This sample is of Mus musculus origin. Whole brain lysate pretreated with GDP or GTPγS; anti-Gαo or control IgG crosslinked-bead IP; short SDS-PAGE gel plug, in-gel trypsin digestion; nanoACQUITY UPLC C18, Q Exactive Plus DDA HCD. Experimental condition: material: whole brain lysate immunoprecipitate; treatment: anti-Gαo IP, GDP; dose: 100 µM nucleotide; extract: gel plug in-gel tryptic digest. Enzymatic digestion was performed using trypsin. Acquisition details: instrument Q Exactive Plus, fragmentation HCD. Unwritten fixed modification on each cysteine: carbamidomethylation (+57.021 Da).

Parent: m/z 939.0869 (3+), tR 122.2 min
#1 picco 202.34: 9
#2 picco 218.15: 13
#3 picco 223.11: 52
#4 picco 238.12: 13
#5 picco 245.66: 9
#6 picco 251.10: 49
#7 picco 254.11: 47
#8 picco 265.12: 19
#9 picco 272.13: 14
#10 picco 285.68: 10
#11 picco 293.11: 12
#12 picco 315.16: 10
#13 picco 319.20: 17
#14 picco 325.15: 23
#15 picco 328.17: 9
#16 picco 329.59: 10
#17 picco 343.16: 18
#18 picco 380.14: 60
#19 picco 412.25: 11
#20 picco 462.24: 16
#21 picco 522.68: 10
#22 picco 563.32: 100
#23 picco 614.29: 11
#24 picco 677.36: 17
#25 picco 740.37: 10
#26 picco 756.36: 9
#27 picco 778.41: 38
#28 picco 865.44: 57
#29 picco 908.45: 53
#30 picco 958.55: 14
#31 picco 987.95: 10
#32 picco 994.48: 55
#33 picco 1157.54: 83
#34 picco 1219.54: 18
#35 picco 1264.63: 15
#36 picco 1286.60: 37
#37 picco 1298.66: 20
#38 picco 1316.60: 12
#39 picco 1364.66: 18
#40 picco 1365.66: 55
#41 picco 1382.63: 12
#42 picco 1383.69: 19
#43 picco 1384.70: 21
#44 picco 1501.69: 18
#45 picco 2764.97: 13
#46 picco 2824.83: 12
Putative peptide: SPSAFSENRQDYFEYESTNPFTAK 99%
Modifications: none
Precursor mass error: -0.7 ppm
Explained intensity: 52%
Bond coverage: 12 of 23
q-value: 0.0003
Protein: Rab11 family-interacting protein 2 (Rab11fip2, G3XA57)
Location: 388-411
Species: Mus musculus
Measured neutral mass: 2814.239 Da
Marked peaks:
218.15,y2
254.11,b3-H2O
272.13,b3
319.20,y3
325.15,b4-H2O
343.16,b4
380.14,internal YES
563.32,y5
677.36,y6
778.41,y7
865.44,y8
994.48,y9
1157.54,y10
1219.54,b11
1286.60,y11